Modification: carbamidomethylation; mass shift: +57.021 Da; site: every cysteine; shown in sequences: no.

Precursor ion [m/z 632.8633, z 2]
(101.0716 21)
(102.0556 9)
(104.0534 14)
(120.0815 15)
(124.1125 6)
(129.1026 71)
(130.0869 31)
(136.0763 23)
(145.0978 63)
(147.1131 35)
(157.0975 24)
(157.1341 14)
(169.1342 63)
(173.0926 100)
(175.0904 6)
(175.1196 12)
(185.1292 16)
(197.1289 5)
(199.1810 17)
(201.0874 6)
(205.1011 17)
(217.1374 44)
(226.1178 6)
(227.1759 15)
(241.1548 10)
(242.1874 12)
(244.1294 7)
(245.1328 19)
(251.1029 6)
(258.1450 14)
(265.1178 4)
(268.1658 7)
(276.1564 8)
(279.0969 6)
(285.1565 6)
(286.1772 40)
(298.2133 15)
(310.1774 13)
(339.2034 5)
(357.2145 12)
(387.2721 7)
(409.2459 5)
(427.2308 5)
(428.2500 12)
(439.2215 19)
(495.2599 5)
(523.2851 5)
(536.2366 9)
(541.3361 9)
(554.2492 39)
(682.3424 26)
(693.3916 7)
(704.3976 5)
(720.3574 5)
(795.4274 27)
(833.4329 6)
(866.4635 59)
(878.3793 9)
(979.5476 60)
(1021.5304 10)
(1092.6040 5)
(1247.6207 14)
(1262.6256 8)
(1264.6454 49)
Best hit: TAILALKDYEK
Certainty: 99%
Could also be: none
PTMs: none; Formula: C58H97N13O18; Theoretical neutral mass: 1263.7075 Da; Intensity explained: 63%; Cleavages seen: 9 of 10; Observed mass: 1263.712 Da
Ion assignments: 147.1131: y1 +K | 276.1564: y2 +E | 439.2215: y3 +Y | 554.2492: y4 +D | 682.3424: y5 +K | 795.4274: y6 +L | 866.4635: y7 +A | 979.5476: y8 +L | 173.0926: b2 +TA | 286.1772: b3 +I | 129.1026: y1-H2O | 130.0869: y1-NH3 | 258.1450: y2-H2O | 536.2366: y4-H2O | 268.1658: b3-H2O | 145.0978: a2 | 157.1341: internal-AI-CO | 185.1292: internal-AI | 199.1810: internal-IL-CO | 227.1759: internal-IL | 242.1874: internal-LK | 244.1294: internal-KD | 251.1029: internal-DY-CO | 279.0969: internal-DY | 298.2133: internal-AIL | 357.2145: internal-LKD | 428.2500: internal-ALKD | 102.0556: Imm-E | 136.0763: Imm-Y
Probable second peptide in the scan: IMAEQGLNVYK (2+, m/z 633.33): 245.1328: b2 | 310.1774: y2 | 409.2459: y3 | 523.2851: y4 | 693.3916: y6 | 1021.5304: y9

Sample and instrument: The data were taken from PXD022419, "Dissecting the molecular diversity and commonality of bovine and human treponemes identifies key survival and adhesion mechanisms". Proteins were proteolysed with trypsin. MS instrument: Q Exactive.